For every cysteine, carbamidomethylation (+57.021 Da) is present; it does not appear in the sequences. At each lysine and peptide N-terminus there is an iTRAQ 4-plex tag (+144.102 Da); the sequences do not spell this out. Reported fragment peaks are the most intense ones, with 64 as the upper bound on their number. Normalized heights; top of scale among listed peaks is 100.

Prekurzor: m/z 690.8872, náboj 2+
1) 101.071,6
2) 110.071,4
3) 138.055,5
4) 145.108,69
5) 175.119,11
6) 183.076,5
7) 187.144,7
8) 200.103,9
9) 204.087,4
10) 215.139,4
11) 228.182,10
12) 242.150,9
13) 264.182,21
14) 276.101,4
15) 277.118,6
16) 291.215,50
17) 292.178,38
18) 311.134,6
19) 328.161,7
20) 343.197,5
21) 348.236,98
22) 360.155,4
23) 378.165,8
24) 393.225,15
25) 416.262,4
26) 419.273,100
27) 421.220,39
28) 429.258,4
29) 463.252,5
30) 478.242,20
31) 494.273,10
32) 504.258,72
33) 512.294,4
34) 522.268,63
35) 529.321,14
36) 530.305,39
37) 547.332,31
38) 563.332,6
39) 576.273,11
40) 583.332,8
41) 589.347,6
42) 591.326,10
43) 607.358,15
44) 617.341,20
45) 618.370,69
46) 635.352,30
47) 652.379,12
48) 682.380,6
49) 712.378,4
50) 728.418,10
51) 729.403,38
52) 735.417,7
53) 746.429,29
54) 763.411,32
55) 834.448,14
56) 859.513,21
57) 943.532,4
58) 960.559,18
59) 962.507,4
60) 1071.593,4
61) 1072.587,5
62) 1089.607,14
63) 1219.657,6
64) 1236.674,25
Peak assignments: y(1) +K at 291.215, y(2) +G at 348.236, y(3) +A at 419.273, y(4) +Q at 547.332, y(5) +A at 618.370, y(6) +Q at 746.429, y(7) +L at 859.513, y(8) +T at 960.559, y(9) +E at 1089.607, b(1) +F at 292.178, b(2) +E at 421.220, b(3) +T at 522.268, b(4) +L at 635.352, b(5) +Q at 763.411, b(6) +A at 834.448, b(7) +Q at 962.507, y(4)-H2O at 529.321, y(4)-NH3 at 530.305, y(6)-NH3 at 729.403, y(8)-NH3 at 943.532, y(9)-H2O at 1071.593, b(3)-H2O at 504.258, b(4)-H2O at 617.341, a(1) at 264.182, a(2) at 393.225, a(3) at 494.273, a(4) at 607.358, a(5) at 735.417, precursor-NH3²⁺ at 682.380, int TL-CO at 187.144, int QA at 200.103, int TL at 215.139, int LQ at 242.150, int QAQ at 328.161, int TLQ at 343.197, imm Q at 101.071, tag ion at 145.108, y(9)-H2O 13C at 1072.587
Call: FETLQAQAGK
Assignment confidence: 99%
PTMs: only the fixed ones; Molecular formula: C56[13C]6H101N15[15N]2O18; Precursor mass error: -3.9 ppm; Explained intensity: 84%; Backbone bonds with an ion: 9 of 9; Protein: Keratin, type II cytoskeletal 7 (Krt7, Q9DCV7); Protein positions: 281-290; Species: Mus musculus

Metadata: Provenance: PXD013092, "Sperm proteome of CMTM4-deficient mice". The sample was obtained from Mus musculus. Protease: trypsin. Data acquired on Q Exactive.